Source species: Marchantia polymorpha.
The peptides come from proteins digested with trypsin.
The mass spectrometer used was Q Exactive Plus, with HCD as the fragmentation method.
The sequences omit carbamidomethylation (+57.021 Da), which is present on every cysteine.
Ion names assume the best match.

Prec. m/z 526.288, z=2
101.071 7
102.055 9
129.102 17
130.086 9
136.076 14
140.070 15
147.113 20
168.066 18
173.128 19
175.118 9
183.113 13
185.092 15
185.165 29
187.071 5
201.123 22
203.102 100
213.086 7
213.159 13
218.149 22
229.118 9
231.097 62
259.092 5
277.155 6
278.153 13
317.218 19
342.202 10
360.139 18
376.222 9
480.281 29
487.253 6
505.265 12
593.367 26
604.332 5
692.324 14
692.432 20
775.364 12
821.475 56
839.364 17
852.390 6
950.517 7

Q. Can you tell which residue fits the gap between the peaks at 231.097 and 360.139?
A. Spacing 129.042 -> glutamate (E), residue mass 129.043.

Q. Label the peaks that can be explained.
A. y1 +K (147.113), y2 +A (218.149), y3 +V (317.218), y4 +Y (480.281), y5 +I (593.367), y6 +V (692.432), y7 +E (821.475), y8 +E (950.517), b2 +TE (231.097), b3 +E (360.139), y1-H2O (129.102), y1-NH3 (130.086), y2-NH3 (201.123), b2-H2O (213.086), a2 (203.102), internal VI-CO (185.165), internal VI (213.159), internal EV (229.118), internal EE (259.092), internal IY (277.155), internal EVI (342.202), internal VIY (376.222), internal EVIY (505.265), imm(E) (102.055), imm(Y) (136.076)

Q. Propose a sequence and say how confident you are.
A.
#1 TEEVIYVAK, firm